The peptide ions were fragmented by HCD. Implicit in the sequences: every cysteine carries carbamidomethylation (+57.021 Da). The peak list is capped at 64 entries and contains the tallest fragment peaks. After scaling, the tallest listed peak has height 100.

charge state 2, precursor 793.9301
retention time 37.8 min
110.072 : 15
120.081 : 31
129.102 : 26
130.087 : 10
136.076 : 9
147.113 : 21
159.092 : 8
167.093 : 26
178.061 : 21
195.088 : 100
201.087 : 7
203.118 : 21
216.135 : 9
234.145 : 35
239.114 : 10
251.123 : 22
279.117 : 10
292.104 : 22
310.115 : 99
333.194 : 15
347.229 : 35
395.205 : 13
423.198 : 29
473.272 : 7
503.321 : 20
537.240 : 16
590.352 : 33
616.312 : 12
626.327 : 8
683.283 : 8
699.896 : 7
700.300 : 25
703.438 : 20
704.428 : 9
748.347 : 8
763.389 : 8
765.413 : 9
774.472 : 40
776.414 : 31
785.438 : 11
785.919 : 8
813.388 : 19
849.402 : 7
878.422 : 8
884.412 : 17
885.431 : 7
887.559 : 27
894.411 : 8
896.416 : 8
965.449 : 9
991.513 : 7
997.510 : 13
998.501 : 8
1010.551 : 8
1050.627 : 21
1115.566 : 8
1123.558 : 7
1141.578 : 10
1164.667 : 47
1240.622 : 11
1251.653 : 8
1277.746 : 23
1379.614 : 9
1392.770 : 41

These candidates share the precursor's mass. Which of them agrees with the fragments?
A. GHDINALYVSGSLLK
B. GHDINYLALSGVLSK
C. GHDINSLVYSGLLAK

GHDINYLALSGVLSK (B). The number of matched b and y ions is 12 for A, 22 for B and 10 for C.

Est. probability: 99%
Fragment annotation:
| m/z | ion |
|---|---|
| 147.113 | y1 |
| 234.145 | y2 |
| 347.229 | y3 |
| 503.321 | y5 |
| 590.352 | y6 |
| 703.438 | y7 |
| 774.472 | y8 |
| 887.559 | y9 |
| 1050.627 | y10 |
| 1164.667 | y11 |
| 1277.746 | y12 |
| 1392.770 | y13 |
| 765.413 | y14 2+ |
| 195.088 | b2 |
| 310.115 | b3 |
| 423.198 | b4 |
| 537.240 | b5 |
| 700.300 | b6 |
| 813.388 | b7 |
| 997.510 | b9 |
| 1141.578 | b11 |
| 1240.622 | b12 |
| 129.102 | y1-H2O |
| 130.087 | y1-NH3 |
| 216.135 | y2-H2O |
| 292.104 | b3-H2O |
| 683.283 | b6-NH3 |
| 1123.558 | b11-H2O |
| 167.093 | a2 |
| 395.205 | a4 |
| 110.072 | imm. H |
| 136.076 | imm. Y |